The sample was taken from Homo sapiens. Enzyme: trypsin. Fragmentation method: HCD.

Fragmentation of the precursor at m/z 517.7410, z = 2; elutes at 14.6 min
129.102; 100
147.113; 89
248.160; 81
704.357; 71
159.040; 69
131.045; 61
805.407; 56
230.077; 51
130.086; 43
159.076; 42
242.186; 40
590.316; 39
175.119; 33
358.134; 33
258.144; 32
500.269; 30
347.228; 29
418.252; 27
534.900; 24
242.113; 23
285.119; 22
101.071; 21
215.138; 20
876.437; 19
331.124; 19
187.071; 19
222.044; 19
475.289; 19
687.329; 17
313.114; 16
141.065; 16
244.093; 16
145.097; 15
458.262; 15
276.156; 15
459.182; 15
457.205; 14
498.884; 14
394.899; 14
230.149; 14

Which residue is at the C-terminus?
That is lysine (K).

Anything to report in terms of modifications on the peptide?
Yes, it carries carbamylation on the N-terminus.

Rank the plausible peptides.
{"[Carbamyl]-DATNDQVTK": "confident, 99%"}

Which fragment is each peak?
101.071 imm Q, 129.102 y(1)-H2O+, 130.086 y(1)-NH3+, 131.045 a(1)+, 147.113 y(1)+, 159.040 b(1)+, 230.077 b(2)+, 230.149 y(2)-H2O+, 244.093 int. DQ, 248.160 y(2)+, 313.114 b(3)-H2O+, 331.124 b(3)+, 347.228 y(3)+, 358.134 int. NDQ, 457.205 int. NDQV, 458.262 y(4)-NH3+, 459.182 int. TNDQ, 475.289 y(4)+, 590.316 y(5)+, 687.329 y(6)-NH3+, 704.357 y(6)+, 805.407 y(7)+, 876.437 y(8)+

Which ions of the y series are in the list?
y1, y2, y3, y4, y5, y6, y7 and y8.

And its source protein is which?
Isocitrate dehydrogenase [NADP] cytoplasmic (IDH1, O75874), residues 50 to 58.